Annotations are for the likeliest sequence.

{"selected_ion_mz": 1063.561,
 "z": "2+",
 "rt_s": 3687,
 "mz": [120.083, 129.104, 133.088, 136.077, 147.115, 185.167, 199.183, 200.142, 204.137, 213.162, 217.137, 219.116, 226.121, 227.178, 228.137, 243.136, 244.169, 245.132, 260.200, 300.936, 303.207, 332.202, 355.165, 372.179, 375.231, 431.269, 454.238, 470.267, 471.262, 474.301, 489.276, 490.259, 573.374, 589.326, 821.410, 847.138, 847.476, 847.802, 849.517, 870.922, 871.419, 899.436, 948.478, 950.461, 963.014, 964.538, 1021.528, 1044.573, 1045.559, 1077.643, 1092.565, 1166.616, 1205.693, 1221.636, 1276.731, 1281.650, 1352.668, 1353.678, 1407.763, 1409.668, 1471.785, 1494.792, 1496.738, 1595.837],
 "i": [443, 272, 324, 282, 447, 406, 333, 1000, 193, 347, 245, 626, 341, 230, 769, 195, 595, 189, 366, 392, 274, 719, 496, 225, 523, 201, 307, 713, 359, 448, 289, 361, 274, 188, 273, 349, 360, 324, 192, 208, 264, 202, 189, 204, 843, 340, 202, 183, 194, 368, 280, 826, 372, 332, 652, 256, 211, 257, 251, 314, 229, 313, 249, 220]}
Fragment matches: 147.115 = y1+ +K, 260.200 = y2+ +I, 375.231 = y3+ +D, 474.301 = y4+ +V, 573.374 = y5+ +V, 849.517 = y7+ +YL, 964.538 = y8+ +D, 1077.643 = y9+ +L, 1205.693 = y10+ +Q, 1276.731 = y11+ +A, 1407.763 = y12+ +M, 1494.792 = y13+ +S, 1595.837 = y14+ +T, 228.137 = b2+ +NI, 129.104 = y1-H2O+, 200.142 = a2+, 136.077 = Imm-Y
Proposed peptide: NISSETSMAQLDYLVVDIK 90%
Modified residues: none | Molecular formula: C92H152N22O33S | Matched intensity: 31% | Bond coverage: 14 of 18 | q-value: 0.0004 | From protein: Hydrolase (KIJ12_08305, A0A9Q3SWN5) | Species: Leuconostoc gasicomitatum | Measured neutral mass: 2125.107 Da | Residues whose order the peaks leave open: N1-I2, S3-E5, Y13-L14

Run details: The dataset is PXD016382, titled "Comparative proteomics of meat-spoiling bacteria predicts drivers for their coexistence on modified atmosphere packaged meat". Digestion: trypsin. Setup: Q Exactive HF-X, HCD.